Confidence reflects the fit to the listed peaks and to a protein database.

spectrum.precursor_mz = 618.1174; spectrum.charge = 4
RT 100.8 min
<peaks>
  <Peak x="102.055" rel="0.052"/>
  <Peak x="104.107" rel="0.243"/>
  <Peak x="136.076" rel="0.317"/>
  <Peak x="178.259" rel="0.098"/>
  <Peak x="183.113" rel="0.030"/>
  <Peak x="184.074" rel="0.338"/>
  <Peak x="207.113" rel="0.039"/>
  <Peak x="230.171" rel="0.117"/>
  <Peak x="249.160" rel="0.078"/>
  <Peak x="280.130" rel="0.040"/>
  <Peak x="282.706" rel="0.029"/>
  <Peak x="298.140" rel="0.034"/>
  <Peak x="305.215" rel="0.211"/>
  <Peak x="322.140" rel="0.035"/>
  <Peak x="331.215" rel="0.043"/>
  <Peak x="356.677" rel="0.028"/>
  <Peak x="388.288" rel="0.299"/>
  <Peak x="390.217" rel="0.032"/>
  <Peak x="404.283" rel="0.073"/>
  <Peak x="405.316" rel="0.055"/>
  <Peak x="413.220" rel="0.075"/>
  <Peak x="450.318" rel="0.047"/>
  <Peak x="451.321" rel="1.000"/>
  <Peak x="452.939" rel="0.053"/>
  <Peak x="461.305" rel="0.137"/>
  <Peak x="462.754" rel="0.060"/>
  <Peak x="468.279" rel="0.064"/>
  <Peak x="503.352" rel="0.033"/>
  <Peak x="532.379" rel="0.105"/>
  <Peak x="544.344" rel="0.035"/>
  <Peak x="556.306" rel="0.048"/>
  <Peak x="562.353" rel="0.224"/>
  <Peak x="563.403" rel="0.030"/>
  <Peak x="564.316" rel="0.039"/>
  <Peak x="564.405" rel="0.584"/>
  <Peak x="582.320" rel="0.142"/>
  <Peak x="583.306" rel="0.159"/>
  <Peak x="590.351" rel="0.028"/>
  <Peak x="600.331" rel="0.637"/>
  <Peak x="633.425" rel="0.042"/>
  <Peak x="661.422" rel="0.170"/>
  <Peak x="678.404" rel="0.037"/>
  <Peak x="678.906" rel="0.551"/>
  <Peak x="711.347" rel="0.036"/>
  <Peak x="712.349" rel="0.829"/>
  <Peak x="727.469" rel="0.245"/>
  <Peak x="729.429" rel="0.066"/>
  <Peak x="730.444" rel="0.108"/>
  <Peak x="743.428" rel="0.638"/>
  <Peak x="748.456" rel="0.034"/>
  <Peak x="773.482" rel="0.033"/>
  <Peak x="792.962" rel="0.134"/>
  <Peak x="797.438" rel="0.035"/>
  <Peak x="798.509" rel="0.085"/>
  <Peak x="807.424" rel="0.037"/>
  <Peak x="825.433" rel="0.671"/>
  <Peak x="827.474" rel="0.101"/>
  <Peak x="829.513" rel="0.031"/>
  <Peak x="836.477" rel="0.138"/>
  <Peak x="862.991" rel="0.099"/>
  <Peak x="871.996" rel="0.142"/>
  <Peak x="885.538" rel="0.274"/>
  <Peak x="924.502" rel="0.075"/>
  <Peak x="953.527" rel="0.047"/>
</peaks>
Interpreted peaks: 451.32 [y1 +K[TMTpro]], 564.41 [y2 +I], 282.71 [y2 2+], 727.47 [y3 +Y], 798.51 [y4 +A], 885.54 [y5 +S], 773.48 [y8 2+ +K[TMTpro]EV], 468.28 [b1 +[TMTpro]-Y], 583.31 [b2 +D], 712.35 [b3 +E], 825.43 [b4 +I], 924.50 [b5 +V], 678.91 [b6 2+ +K[TMTpro]], 743.43 [b7 2+ +E], 792.96 [b8 2+ +V], 836.48 [b9 2+ +S], 872.00 [b10 2+ +A], 953.53 [b11 2+ +Y], 807.42 [b4-H2O], 827.47 [b9-H2O 2+], 862.99 [b10-H2O 2+], 797.44 [a4], 322.14 [internal-SAY], 532.38 [internal-VK[TMTpro]], 544.34 [internal-K[TMTpro]E-H2O], 562.35 [internal-K[TMTpro]E], 661.42 [internal-VK[TMTpro]E], 748.46 [internal-K[TMTpro]EVS], 102.06 [Imm-E], 136.08 [Imm-Y], 305.22 [cleaved tag]
Peptide call: [TMTpro]-YDEIVK[TMTpro]EVSAYIK[TMTpro] (very strong)
PTMs: a TMTpro tag on the N-terminus, a TMTpro tag on K6 and a TMTpro tag on K13
Formula: C96[13C]21H188N18[15N]6O32
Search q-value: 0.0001
Protein match: Elongation factor 1-alpha 2 (Eef1a2, P62631)
Protein's organism: Mus musculus
Observed mass: 2468.440 Da
Order not shown by the fragments: none

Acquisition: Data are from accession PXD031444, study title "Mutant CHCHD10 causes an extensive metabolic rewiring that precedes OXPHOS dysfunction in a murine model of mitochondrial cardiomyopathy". The origin of the sample is Mus musculus. Conditions of this sample: material: heart. Cleavage enzyme: trypsin. Peptides were fragmented with HCD and the spectra were recorded on Orbitrap Fusion Lumos.